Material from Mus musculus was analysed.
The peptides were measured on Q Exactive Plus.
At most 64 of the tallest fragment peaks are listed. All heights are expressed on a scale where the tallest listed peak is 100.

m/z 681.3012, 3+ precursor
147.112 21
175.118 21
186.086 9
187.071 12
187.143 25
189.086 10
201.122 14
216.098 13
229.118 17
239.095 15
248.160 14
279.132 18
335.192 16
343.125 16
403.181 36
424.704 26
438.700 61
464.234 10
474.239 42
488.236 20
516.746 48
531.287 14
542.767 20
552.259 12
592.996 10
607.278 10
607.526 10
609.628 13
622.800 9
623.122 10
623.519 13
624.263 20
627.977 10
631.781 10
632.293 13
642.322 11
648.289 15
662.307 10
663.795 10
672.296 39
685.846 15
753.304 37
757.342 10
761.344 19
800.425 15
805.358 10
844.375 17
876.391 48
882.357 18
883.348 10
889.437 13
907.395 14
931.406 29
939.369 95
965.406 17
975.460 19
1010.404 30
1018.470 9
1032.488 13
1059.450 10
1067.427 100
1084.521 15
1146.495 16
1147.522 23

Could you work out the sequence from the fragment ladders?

The precursor appears at m/z 681.3012 with charge 3+; its neutral mass is 2040.882 Da.

y ladder (C-terminus first), start = water + proton (19.018):
y1 147.112: +128.094 = K
y2 248.160: +101.048 = T
y3 335.192: +87.032 = S
y4 464.234: +129.042 = E
y5 624.263: +160.029 = C(+57.02)
y6 753.304: +129.041 = E
y7 882.357: +129.053 = E
y8 939.369: +57.012 = G
y9 1010.404: +71.035 = A
y10 1067.427: +57.023 = G
From the final y ion to the full peptide (MH+): 974.46 = a gap that this step does not resolve

b series, read from the N-terminus, starting from a proton (1.007):
b2 229.118: +228.111 = a gap consistent with D + L/I, or E + V, or M + P
b? 805.358: +576.240 = a gap that this step does not resolve
b? 876.391: +71.033 = A
b? 975.460: +99.069 = V
b? 1032.488: +57.028 = G

These singly charged ions give only part of the sequence: {228.111}{576.240}AVGAGEEC(cam)ESTK.

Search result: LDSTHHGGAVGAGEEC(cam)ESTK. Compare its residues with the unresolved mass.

LD accounts for the 228.111 gap (calc. 228.111).
STHHGG accounts for the 576.240 gap (calc. 576.240).
Whole peptide: calculated 2040.881 Da, measured 2040.882.

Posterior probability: 99%
Assignments: 147.112 -> y1; 186.086 -> int. GGA; 187.071 -> int. GE; 189.086 -> int. ST; 201.122 -> a2; 229.118 -> b2; 248.160 -> y2; 335.192 -> y3; 403.181 -> b8^2+; 438.700 -> b9^2+; 464.234 -> y4; 488.236 -> b10^2+; 516.746 -> b11^2+; 552.259 -> b12^2+; 624.263 -> y5; 753.304 -> y6; 805.358 -> b8; 876.391 -> b9; 882.357 -> y7; 883.348 -> y7 M+1; 907.395 -> y18^2+; 939.369 -> y8; 975.460 -> b10; 1010.404 -> y9; 1032.488 -> b11; 1067.427 -> y10